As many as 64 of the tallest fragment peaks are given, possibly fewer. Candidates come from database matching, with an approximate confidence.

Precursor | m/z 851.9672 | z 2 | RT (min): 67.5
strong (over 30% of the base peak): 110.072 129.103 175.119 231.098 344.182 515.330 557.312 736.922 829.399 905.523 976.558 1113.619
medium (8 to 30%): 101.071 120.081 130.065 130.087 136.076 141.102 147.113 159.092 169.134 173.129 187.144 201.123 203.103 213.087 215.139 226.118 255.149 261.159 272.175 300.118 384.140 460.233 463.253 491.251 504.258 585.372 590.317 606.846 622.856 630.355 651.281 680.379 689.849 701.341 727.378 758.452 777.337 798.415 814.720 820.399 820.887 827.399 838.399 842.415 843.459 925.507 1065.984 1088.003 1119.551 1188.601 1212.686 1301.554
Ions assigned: imm Q at 101.071 | imm H at 110.072 | imm F at 120.081 | y1+ at 175.119 | a2+ at 203.103 | b2-H2O+ at 213.087 | b2+ at 231.098 | internal LF at 261.159 | b3+ at 344.182 | a4+ at 463.253 | b4+ at 491.251 | y4+ at 515.330 | y9++ at 557.312 | b5+ at 590.317 | y10++ at 606.846 | y5+ at 630.355 | y11++ at 680.379 | b6+ at 727.378 | y12++ at 736.922 | y6+ at 758.452 | b7+ at 798.415 | p-NH3++ at 843.459 | y7+ at 905.523 | y8+ at 976.558 | y9+ at 1113.619 | b10+ at 1188.601 | y10+ at 1212.686
Ranked matches:
1. TELFVHAFKDQLVR, 99%
Theoretical neutral mass: 1701.9202 Da
Precursor mass error: -0.2 ppm
Explained intensity: 61%
Cleavages seen: 10 of 13
Protein match: Inositol polyphosphate 4-phosphatase type II (INPP4B, O15327)
Residues: 454-467
Taxon: Homo sapiens
Precursor neutral mass: 1701.920 Da
Order not shown by the fragments: T1-E2, Q11-V13

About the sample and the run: The sample originates from Homo sapiens. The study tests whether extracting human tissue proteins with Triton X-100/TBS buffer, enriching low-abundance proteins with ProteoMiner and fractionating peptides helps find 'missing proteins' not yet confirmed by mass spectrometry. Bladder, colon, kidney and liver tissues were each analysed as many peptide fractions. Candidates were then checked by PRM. The sample: material: bladder tissue; method: LC-MS/MS, Q Exactive HF. Protease: trypsin. MS2 fragmentation method: HCD.